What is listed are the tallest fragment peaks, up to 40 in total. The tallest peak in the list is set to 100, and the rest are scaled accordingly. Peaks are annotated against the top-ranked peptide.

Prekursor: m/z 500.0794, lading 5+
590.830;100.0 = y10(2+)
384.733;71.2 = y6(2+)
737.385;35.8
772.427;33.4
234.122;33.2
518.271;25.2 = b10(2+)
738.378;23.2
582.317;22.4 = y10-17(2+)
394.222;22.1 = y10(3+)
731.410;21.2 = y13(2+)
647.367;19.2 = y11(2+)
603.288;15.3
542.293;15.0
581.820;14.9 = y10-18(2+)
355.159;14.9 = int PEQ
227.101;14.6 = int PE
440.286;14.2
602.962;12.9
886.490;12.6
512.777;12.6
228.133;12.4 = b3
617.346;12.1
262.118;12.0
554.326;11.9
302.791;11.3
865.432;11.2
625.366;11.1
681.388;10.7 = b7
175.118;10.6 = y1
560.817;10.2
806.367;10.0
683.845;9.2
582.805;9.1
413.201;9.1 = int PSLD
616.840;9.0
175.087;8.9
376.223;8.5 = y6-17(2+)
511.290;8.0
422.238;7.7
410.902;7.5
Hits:
* VAGKVPEPEQPALPSLDPSRRPR (0.90)
Formula: C109H182N34O33; Precursor mass error: -0.1 ppm; Taxon: Mus musculus; Observed mass: 2495.361 Da

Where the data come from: The specimen is from Mus musculus. Experimental condition: strain: NRAS-mutated mouse melanoma cells; material: cultured melanoma cells; medium: HAM F-12 with 10% fetal bovine serum; extract: anti-ARAF immunoprecipitation, on-bead tryptic digest. Protease for the digest: trypsin. How were the spectra acquired? On Q Exactive HF-X, using HCD.